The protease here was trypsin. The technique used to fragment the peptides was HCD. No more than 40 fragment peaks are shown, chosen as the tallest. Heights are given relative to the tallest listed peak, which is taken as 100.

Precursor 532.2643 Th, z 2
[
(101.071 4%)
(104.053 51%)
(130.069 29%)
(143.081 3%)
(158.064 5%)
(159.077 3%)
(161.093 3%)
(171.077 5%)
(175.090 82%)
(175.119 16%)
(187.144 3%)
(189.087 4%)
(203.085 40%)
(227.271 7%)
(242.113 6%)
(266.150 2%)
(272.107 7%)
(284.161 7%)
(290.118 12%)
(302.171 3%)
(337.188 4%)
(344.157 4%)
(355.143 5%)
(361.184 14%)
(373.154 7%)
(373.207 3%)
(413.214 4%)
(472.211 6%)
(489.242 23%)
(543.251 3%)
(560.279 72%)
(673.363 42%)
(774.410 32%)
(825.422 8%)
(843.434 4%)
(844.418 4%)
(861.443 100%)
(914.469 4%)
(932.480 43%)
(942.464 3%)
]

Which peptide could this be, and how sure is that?
MASTLAQGER, probability 99%

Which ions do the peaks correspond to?
861.44 is y8, 175.09 is a2, 560.28 is y5, 104.05 is imm(M), 932.48 is y9, 673.36 is y6, 203.09 is b2, 774.41 is y7, 489.24 is y4, 175.12 is y1, 361.18 is y3, 290.12 is b3, 284.16 is int. STL-H2O, 272.11 is b3-H2O, 373.15 is b4-H2O, 472.21 is y4-NH3, 171.08 is int. ST-H2O, 189.09 is int. ST, 843.43 is y8-H2O, 344.16 is y3-NH3, 914.47 is y9-H2O, 337.19 is y6^2, 101.07 is imm(Q), 844.42 is y8-NH3, 543.25 is y5-NH3, 302.17 is int. STL, 161.09 is int. ST-CO, 373.21 is int. ASTL, 159.08 is int. AS